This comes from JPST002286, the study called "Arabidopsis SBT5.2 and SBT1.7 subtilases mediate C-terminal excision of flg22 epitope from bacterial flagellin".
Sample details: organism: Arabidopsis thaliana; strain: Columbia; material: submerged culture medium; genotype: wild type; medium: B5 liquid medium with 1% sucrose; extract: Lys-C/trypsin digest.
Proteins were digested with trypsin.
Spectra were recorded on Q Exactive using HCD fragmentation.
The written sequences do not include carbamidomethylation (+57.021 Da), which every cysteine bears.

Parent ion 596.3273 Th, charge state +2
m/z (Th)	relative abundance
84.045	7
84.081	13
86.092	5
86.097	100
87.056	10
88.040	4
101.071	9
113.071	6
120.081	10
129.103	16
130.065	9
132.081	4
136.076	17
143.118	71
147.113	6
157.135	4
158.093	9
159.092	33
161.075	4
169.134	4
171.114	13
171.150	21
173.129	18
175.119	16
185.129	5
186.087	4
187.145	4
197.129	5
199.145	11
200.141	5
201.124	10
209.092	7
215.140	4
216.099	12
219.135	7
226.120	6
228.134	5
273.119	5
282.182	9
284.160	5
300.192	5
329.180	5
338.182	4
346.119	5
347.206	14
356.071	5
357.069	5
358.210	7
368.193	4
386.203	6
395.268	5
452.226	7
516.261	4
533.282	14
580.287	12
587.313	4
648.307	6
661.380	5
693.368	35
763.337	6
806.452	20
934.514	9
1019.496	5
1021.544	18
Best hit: GISGAILQNYR
Chance of being right: 99%
Chemical formula: C52H86N16O16 | Calculated monoisotopic mass: 1190.6408 Da | Backbone bonds with an ion: 8 of 10 | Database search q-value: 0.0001 | Measured neutral mass: 1190.640 Da | Residues whose order the peaks leave open: G1-I2, G4-A5
Annotated peaks:
86.097  immonium L/I
143.118  a2
693.368  y5
806.452  y6
1021.544  y9
173.129  int IS-CO
136.076  immonium Y
175.119  y1
171.114  b2
216.099  int SGA
580.287  y4
201.124  int IS
87.056  immonium N
158.093  y1-NH3
101.071  immonium Q
934.514  y8
452.226  y3
358.210  a5
84.045  immonium Q-NH3
386.203  b5
185.129  int AI
329.180  int ISGA
157.135  int AI-CO
338.182  y2
368.193  b5-H2O